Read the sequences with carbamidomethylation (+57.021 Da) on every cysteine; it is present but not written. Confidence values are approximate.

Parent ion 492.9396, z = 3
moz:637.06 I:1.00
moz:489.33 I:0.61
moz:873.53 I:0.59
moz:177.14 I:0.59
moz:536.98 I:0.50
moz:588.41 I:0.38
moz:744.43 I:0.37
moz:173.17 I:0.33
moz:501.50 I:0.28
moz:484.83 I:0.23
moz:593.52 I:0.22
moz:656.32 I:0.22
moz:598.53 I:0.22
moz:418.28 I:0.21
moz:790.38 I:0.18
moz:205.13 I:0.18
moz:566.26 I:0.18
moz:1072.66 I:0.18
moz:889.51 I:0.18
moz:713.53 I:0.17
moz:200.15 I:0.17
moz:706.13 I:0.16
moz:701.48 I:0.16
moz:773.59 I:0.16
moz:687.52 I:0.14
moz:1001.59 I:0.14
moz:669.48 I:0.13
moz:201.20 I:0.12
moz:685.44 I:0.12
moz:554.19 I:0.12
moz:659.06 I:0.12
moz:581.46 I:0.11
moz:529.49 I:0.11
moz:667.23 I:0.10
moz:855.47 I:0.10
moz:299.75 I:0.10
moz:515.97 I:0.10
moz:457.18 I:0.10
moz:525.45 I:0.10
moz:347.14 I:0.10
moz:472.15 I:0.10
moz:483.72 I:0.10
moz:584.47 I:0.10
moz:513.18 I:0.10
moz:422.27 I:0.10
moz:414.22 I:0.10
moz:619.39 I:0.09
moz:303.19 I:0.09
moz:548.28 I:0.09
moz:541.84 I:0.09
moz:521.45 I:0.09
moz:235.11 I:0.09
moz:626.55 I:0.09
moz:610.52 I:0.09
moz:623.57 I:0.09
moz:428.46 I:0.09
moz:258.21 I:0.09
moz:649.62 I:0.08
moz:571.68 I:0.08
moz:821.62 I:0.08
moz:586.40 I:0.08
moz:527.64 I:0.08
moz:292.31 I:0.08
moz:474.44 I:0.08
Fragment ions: y3 = 347.14; y4 = 418.28; y5 = 489.33; y6 = 588.41; y7 = 687.52; y8 = 744.43; y9 = 873.53; y10 = 1001.59; y10^2 = 501.50; y11 = 1072.66; y11^2 = 536.98; y12^2 = 593.52; y13^2 = 637.06; b2 = 205.13; b3 = 292.31; b8 = 790.38; b9 = 889.51; y2-H2O = 258.21; b6-H2O = 586.40; b11-H2O^2 = 521.45; a2 = 177.14
ID: GFSIAKEGVVAAAEK, 0.99
Elemental formula: C66H109N17O21
Monoisotopic mass: 1475.7984 Da
Intensity explained: 54%
Backbone bonds with an ion: 11 of 14
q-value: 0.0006
Source protein: Gamma-synuclein (SNCG, A0A6J0ULM1)
Residues: 7-21
Taxon: Pogona vitticeps
Order taken from the database: G1-F2, A13-K15

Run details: The sample analysed here came from Pogona vitticeps. Enzyme: trypsin. Instrument: Orbitrap Fusion Lumos. Fragment masses are of low resolution, good to about 0.5 m/z.